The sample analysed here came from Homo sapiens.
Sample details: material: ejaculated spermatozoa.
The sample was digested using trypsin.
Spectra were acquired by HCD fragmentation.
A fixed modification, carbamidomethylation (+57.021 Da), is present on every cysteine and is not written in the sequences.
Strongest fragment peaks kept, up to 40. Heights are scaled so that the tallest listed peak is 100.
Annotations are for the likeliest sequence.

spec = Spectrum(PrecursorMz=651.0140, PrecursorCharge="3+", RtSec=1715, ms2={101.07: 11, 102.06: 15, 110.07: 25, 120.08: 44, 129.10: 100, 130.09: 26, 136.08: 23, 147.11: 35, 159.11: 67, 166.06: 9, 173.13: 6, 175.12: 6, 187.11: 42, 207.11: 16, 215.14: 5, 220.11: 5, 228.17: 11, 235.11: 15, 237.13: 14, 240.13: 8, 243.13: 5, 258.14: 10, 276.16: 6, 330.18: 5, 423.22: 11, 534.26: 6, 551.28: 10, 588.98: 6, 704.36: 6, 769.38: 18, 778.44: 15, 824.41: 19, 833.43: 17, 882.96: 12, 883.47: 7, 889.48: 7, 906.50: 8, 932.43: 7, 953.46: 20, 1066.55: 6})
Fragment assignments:
147.11,y1 +K
276.16,y2 +E
423.22,y3 +F
551.28,y4 +Q
778.44,y6 +KV
906.50,y7 +Q
769.38,y12^2
833.43,y13^2 +K
882.96,y14^2 +V
588.98,y14^3
187.11,b2 +SV
932.43,b8
129.10,y1-H2O
130.09,y1-NH3
258.14,y2-H2O
534.26,y4-NH3
889.48,y7-NH3
824.41,y13-H2O^2
159.11,a2
215.14,int EL-CO
228.17,int VK
243.13,int EL
101.07,Q immonium
102.06,E immonium
120.08,F immonium
Possible sequences:
1. SVVKMEEELQKVQFEK: 0.99
PTMs: none
Formula: C86H143N21O28S
Monoisotopic mass: 1950.0132 Da
Precursor error: +3.6 ppm
Backbone bonds with an ion: 10 of 15
From protein: Testis-specific gene 10 protein (TSGA10, Q9BZW7)
Protein positions: 486-501
Organism: Homo sapiens
Precursor neutral mass: 1950.020 Da
Stretches of unproven order: S1-V2, M5-E8, K11-V12